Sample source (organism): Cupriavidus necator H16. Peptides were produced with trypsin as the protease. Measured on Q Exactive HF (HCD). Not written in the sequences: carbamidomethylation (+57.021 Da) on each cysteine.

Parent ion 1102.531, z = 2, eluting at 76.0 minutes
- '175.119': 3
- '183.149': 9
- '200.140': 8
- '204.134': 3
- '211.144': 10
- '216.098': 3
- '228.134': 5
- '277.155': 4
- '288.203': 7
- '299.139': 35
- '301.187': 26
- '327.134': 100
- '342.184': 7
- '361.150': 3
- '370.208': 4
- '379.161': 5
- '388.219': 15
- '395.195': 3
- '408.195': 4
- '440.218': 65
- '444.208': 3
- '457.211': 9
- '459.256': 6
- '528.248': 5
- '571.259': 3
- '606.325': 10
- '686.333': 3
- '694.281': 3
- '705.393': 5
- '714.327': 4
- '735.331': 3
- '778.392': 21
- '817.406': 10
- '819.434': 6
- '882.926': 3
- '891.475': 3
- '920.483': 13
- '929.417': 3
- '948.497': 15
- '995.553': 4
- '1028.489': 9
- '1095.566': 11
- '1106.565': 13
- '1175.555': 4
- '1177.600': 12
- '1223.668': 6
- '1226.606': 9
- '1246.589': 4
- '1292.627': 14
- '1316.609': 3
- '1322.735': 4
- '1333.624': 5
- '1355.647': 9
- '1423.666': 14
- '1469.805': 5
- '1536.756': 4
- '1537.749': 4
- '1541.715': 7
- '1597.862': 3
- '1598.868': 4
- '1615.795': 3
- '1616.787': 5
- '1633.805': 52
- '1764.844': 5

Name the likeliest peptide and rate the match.
1. YYLMPLMDAWTNVFASPGK (0.99)

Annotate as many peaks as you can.
m/z 327.134: b2
m/z 440.218: b3
m/z 1633.805: y15
m/z 299.139: a2
m/z 301.187: y3
m/z 388.219: y4
m/z 1292.627: y12
m/z 1423.666: y13
m/z 920.483: y9
m/z 1106.565: y10
m/z 1177.600: y11
m/z 817.406: y15(2+)
m/z 211.144: internal-PL
m/z 606.325: y6
m/z 457.211: internal-PLMD
m/z 183.149: internal-PL-28
m/z 342.184: internal-LMP
m/z 819.434: y8
m/z 459.256: y5
m/z 1764.844: y16
m/z 528.248: internal-PLMDA
m/z 1616.787: y15-17
m/z 705.393: y7
m/z 277.155: internal-YL
m/z 370.208: y4-18
m/z 1537.749: y14 iso1
m/z 714.327: internal-PLMDAW
m/z 1536.756: y14
m/z 408.195: internal-YLM
m/z 216.098: internal-TN
m/z 882.926: y16(2+)
m/z 1615.795: y15-18
m/z 571.259: b4
m/z 204.134: y2